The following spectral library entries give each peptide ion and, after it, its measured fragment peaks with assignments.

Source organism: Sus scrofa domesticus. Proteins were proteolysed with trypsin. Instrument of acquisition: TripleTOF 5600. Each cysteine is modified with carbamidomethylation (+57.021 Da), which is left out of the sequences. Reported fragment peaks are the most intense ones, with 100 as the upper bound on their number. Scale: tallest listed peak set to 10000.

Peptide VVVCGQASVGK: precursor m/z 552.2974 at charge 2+
133.0372 497
171.1499 1986 a2
199.1435 3228 b2
204.1404 745
221.0856 993
223.0798 1241
229.1336 497
260.1066 993 VC internal
272.1536 497
283.0476 745
297.0966 745
346.1172 497 CGQ internal
371.1327 1489
403.6934 497 y8++
404.1457 497
417.1494 497
440.8704 745
453.2347 1489 y9++
458.2489 497 b4
461.2780 993 y5
502.7670 745 y10++
517.2573 497
529.2603 497
568.2202 745
584.3037 497
615.2650 497
616.2914 1489
646.3481 1737 y7
702.3187 497
715.3541 2234
789.3359 497
805.3724 248
805.4305 497
806.3778 6348 y8
894.4530 497
905.4446 10000 y9
917.4328 497
1004.5211 1008 y10
1167.6874 248
1298.7644 264
Certainty: almost certain

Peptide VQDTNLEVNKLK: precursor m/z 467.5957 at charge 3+
102.0547 405 imm. E
117.1023 302
129.1012 762 y1-H2O
136.0775 298
147.1120 409 y1
183.1102 437
185.1669 222
189.0878 246 DT-CO internal
194.0817 298
200.1381 385 a2
201.0876 512
201.1243 246
211.1077 871 b2-NH3
216.0966 441 TN internal
217.0831 357 DT internal
226.1162 326
228.1349 1854 b2
229.1335 250
243.1434 462 NK internal
244.0919 649 QD internal
260.1996 369 y2
282.1443 222
313.1150 349 DTN-H2O internal
325.1861 252
331.1249 540 DTN internal
343.1626 466 b3
355.2021 250
365.7243 274 y6++
379.1295 280
388.2916 389 y3
410.2057 493
411.1907 389
424.1361 246
431.8923 274
435.2242 305
438.2696 260
442.1583 528
442.2746 385
444.2064 478 b4
455.2975 437 VNKL internal
485.3096 249 y4-NH3
486.7788 922
487.2728 276
502.3359 1680 y4
503.2578 465
509.2747 681
510.2608 501
530.3221 261
540.2336 273 b5-H2O
541.2291 330 b5-NH3
553.3135 250
554.2679 278
555.2382 468
556.3193 385
558.2521 1294 b5
561.2695 278
562.2956 274 b10-H2O++
566.3325 580
572.2767 250
573.2545 418
580.2800 224
584.3430 785
586.8220 652
601.4029 3364 y5
631.3515 326
642.3522 1761 y11-H2O++
654.3121 330 b6-NH3
671.3422 795 b6
684.2874 250
712.4339 786 y6-H2O
718.3904 419
727.3738 306
730.4468 4043 y6
742.3499 272
743.3389 357
759.4152 306
776.4306 1079
782.4077 603
843.5264 1624 y7
844.4630 310
873.4800 1998
873.4845 1475
906.3888 616
933.5098 1855
957.5728 667 y8
957.5801 302
972.5415 233
1058.6249 970 y9
1085.6042 840
1101.6010 341
1137.6077 371
1155.6354 440 y10-H2O
1173.6478 6182 y10
1266.6658 387
1276.6139 406
1284.6813 2991 y11-NH3
1294.6576 3628
1301.7078 4111 y11
1381.7572 3179
1400.7808 10000 parent
Certainty: almost certain